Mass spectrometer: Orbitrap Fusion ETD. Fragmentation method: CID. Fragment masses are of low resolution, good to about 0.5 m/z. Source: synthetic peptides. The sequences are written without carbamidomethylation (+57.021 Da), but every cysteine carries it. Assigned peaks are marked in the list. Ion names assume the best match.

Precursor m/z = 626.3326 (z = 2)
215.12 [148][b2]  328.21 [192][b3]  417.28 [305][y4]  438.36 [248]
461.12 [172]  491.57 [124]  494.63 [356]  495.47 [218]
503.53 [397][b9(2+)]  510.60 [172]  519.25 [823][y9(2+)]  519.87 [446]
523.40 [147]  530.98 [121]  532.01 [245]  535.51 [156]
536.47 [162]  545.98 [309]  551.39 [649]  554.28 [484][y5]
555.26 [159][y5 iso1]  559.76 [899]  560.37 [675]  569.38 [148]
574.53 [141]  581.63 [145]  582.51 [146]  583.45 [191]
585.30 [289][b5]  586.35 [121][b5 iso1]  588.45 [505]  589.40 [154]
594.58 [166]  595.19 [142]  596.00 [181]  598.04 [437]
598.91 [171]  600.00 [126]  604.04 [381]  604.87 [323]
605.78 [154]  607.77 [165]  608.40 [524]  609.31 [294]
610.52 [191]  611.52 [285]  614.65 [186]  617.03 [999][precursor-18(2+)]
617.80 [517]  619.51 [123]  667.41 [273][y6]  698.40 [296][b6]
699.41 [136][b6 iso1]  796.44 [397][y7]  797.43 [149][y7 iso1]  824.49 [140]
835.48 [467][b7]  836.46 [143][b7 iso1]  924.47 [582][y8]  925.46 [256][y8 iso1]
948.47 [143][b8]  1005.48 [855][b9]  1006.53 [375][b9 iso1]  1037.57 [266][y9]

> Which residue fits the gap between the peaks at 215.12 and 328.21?
Between the peaks lies a gap of 113.09, matching leucine or isoleucine (L/I), for which the residue mass is 113.08.

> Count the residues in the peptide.
A total of 11 residues.

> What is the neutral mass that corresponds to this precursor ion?
The calculation (m/z − 1.00728) × 2 returns 1250.651 Da.

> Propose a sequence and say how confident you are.
DVIQELHLGLD (confident, 99%)

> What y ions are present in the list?
y4, y5, y6, y7, y8 and y9.

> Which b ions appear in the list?
b2, b3, b5, b6, b7, b8 and b9.

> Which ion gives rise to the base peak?
The peak at m/z 617.03 is assigned to precursor-18(2+), which represents the whole peptide after loss of water.

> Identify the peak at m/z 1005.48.
m/z 1005.48 = b9; the first 9 residues (DVIQELHLG), charge 1+.